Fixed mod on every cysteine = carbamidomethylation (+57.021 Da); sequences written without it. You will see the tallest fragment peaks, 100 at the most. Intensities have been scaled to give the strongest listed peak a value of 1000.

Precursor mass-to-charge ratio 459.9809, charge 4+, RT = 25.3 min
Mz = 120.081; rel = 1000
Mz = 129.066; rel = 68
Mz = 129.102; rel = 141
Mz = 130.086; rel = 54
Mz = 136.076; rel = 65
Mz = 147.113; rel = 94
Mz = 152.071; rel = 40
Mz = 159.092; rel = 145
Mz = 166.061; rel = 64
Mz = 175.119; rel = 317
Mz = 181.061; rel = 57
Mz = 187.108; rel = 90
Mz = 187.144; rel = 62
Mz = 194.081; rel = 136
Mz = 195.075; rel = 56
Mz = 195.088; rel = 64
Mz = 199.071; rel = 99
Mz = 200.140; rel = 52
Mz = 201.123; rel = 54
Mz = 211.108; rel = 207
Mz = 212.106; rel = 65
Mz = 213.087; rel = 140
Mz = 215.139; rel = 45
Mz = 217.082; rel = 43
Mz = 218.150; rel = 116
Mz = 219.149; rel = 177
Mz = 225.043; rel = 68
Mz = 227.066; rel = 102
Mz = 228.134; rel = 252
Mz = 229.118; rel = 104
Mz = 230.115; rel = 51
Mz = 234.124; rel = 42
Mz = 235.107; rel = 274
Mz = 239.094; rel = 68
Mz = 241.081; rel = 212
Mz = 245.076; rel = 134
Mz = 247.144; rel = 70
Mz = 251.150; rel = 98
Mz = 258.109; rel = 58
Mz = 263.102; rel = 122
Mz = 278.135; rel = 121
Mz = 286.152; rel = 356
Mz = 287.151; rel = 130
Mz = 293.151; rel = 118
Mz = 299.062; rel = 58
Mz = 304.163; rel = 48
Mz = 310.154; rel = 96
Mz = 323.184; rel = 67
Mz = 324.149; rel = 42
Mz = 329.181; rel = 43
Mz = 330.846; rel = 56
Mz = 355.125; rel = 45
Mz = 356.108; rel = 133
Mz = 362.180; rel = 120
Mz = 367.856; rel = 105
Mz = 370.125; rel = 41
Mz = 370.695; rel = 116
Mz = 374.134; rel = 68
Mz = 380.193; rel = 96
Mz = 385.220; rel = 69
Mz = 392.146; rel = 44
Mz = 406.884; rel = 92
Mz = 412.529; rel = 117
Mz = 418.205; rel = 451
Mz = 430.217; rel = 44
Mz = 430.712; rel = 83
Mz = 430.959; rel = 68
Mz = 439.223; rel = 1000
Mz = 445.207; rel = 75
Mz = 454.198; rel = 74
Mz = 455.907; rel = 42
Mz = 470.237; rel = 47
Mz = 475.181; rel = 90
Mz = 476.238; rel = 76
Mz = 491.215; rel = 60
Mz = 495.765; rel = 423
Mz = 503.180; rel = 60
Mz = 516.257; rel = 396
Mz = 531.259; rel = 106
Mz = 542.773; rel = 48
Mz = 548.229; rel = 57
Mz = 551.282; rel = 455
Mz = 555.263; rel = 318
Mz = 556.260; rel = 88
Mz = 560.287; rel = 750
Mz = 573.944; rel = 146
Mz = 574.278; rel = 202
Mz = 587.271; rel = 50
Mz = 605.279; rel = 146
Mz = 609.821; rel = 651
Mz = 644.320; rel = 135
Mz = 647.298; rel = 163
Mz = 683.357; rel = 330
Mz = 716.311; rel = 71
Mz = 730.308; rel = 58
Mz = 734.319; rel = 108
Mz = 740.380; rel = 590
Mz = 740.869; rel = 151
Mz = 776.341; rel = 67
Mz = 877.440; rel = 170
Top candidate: VQEDFVEIHGKHNER
Conf.: 99%
Other possibilities: none found
Modifications: none
Formula: C79H121N25O26
Monoisotopic mass: 1835.8915 Da
Precursor error: +1.6 ppm
Share of listed intensity explained: 67%
From protein: Alpha-crystallin A chain (CRYAA, P02470)
Position in protein: 89-103
Annotation:
120.08 imm. F
439.22 y7++
560.29 y9++
609.82 y10++
740.38 y6
551.28 y9-H2O++
418.21 y3
495.77 y8++
286.15 y2-H2O
683.36 y5
555.26 y4
175.12 y1
235.11 int(DF-CO)
228.13 b2
211.11 b2-NH3
219.15 int(FV-CO)
877.44 y7
740.87 y12++
245.08 int(ED)
263.10 int(DF)
278.14 y4++
362.18 y6-NH3++
293.15 y7+++
370.70 y6++
229.12 int(VE)
227.07 int(ED-H2O)
251.15 int(IH)
380.19 int(EIH)
406.88 y10+++
430.71 y7-NH3++
454.20 b4-H2O
247.14 int(FV)
374.13 int(EDF-H2O)
323.18 int(HGK)
195.09 int(HG)
491.22 int(EDFV)
258.11 int(QE)
330.85 y8+++
201.12 int(VE-CO)
200.14 a2
230.12 int(QE-CO)
304.16 y2
392.15 int(EDF)
430.22 y7-H2O++
329.18 a3
217.08 int(ED-CO)
455.91 y11+++
Probably mixed in: FRPDMEEEEAK, charge 3, m/z 460.88; its peaks: y1 147.11, y2 218.15, y4 476.24, b4 516.26, y5 605.28, b5 647.30, y6 734.32, b6 776.34

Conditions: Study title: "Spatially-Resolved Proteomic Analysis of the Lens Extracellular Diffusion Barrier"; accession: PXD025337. The sample is from Bos taurus. Recorded for this sample: material: lens cortex (laser capture microdissected). Protease used: trypsin. Data were collected with HCD fragmentation on Q Exactive Plus.